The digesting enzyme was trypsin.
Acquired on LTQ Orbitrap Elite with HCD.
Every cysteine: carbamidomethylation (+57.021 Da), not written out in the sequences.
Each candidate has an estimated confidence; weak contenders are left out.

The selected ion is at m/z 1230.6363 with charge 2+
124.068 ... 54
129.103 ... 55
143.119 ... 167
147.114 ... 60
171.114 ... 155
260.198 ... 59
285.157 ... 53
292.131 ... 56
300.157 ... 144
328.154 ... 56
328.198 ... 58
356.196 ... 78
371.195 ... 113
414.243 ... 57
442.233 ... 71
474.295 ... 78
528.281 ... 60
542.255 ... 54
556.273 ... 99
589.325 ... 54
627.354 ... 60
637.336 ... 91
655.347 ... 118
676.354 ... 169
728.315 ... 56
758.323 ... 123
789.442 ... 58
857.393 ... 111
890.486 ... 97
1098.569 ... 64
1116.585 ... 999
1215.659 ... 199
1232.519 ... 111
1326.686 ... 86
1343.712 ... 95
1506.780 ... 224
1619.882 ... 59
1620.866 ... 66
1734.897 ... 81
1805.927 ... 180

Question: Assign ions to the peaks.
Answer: 147.114: y(1) +K | 260.198: y(2) +L | 474.295: y(4) +DV | 589.325: y(5) +D | 676.354: y(6) +S | 789.442: y(7) +L | 890.486: y(8) +T | 1116.585: y(10) +PE | 1215.659: y(11) +V | 1343.712: y(12) +Q | 1506.780: y(13) +Y | 1619.882: y(14) +I | 1734.897: y(15) +D | 1805.927: y(16) +A | 171.114: b(2) +GI | 300.157: b(3) +E | 371.195: b(4) +A | 442.233: b(5) +A | 556.273: b(7) +GG | 655.347: b(8) +V | 129.103: y(1)-H2O | 1098.569: y(10)-H2O | 637.336: b(8)-H2O | 1326.686: b(14)-H2O | 143.119: a(2) | 528.281: a(7) | 627.354: a(8) | 285.157: int AGGV | 292.131: int YQ | 328.154: int PET

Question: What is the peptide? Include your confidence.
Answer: GIEAAGGVADIYQVPETLSDDVLK
How sure: 0.99
Lower-ranked matches: none close

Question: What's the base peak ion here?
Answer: m/z 1116.585 is y(10): the last 10 residues (PETLSDDVLK), charge 1+.

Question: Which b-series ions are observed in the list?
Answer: b2, b3, b4, b5, b7 and b8.